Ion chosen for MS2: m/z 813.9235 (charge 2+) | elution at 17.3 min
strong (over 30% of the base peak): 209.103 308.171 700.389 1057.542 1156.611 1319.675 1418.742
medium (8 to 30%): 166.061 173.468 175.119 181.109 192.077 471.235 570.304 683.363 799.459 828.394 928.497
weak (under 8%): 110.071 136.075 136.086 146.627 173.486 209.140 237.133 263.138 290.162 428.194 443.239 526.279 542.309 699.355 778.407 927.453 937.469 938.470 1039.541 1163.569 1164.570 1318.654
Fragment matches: y1 +R 175.119, y4 +PWK(+114.04) 700.389, y5 +V 799.459, y6 +E 928.497, y7 +E 1057.542, y8 +V 1156.611, y9 +Y 1319.675, y10 +V 1418.742, y11²⁺ +H 778.407, b2 +AH 209.103, b3 +V 308.171, b4 +Y 471.235, b5 +V 570.304, b7 +EE 828.394, b8 +V 927.453, y4-NH3 683.363, y7-H2O 1039.541, b3-H2O 290.162, a2 181.109, a4 443.239, a5 542.309, internal HV-CO 209.140, internal HV 237.133, internal VY 263.138, internal PWK(+114.04) 526.279, imm H 110.071, imm Y 136.075
Plausible peptides:
#1 AHVYVEEVPWK(+114.04)R (0.99)
PTMs: a diglycine remnant of ubiquitin on K11 | Theoretical neutral mass: 1625.8314 Da | Explained intensity: 89% | Cleavages seen: 9 of 11 | Measured neutral mass: 1625.832 Da

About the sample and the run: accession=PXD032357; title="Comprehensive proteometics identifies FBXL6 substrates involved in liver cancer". Sample: Mus musculus. Enzymatic digestion was performed using trypsin. MS2 spectra: HCD, acquired on Orbitrap Fusion.